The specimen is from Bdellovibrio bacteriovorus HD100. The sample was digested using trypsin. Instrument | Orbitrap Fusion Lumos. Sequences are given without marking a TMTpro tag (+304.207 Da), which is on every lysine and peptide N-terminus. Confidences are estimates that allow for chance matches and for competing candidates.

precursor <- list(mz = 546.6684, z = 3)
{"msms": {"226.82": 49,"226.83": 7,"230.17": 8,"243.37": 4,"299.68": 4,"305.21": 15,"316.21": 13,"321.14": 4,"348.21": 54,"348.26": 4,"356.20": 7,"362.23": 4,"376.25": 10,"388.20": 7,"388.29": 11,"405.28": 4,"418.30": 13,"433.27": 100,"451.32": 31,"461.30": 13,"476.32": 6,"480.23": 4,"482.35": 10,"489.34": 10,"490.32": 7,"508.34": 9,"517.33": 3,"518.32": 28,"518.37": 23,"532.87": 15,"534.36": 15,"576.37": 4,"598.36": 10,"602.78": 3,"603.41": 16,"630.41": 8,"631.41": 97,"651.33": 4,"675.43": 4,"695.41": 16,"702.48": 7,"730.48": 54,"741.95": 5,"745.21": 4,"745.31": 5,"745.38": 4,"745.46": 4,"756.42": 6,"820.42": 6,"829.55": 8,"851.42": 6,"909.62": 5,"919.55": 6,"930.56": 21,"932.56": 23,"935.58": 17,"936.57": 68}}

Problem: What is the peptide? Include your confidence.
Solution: GVGLVVNPM(ox)K
P(correct): 99%

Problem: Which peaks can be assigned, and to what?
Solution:
- y2++, 299.68
- tag ion, 305.21
- y3-CH4SO++, 316.21
- y3++, 348.21
- b1, 362.23
- y1, 451.32
- b2, 461.30
- b3, 518.32
- y2-CH4SO, 534.36
- y2, 598.36
- a4, 603.41
- b4, 631.41
- y3, 695.41
- a5, 702.48
- b5, 730.48
- b6, 829.55